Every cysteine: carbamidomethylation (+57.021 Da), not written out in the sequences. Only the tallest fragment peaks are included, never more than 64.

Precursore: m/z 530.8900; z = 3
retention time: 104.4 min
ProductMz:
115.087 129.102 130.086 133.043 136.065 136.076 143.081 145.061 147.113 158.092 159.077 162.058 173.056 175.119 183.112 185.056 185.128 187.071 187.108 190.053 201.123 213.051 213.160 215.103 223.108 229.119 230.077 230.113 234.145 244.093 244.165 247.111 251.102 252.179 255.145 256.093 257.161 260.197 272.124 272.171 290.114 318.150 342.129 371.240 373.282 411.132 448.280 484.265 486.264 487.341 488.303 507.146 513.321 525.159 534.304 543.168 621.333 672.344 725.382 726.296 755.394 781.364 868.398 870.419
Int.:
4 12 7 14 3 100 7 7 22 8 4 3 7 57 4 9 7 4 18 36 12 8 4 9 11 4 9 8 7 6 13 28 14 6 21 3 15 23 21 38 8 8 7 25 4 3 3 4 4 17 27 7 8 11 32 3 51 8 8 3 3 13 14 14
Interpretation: DNGN[+0.9840]GTYSCSYVPR, probability 0.90
Modifications: deamidation on N4; Matched intensity: 50%; Backbone bonds with an ion: 8 of 13; Source protein: Filamin-A (FLNA, P21333); Protein positions: 725-738; Stretches of unproven order: D1-N2, G3-Y7
Marked peaks:
175.119,y1
272.171,y2
371.240,y3
534.304,y4
621.333,y5
781.364,y6
868.398,y7
230.077,b2
158.092,y1-NH3
255.145,y2-NH3
213.051,b2-NH3
543.168,b6-NH3
145.061,int GN[+0.9840]-CO
159.077,int GT
173.056,int GN[+0.9840]
223.108,int YS-CO
251.102,int YS
411.132,int YSC
133.043,imm. C(cam)
136.076,imm. Y

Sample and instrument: The sample was obtained from Homo sapiens. Sample details: material: eutopic endometrial stromal cells; method: SILAC spike-in standard, Q Exactive LC-MS/MS. Digestion: trypsin. Peptide fragmentation: HCD.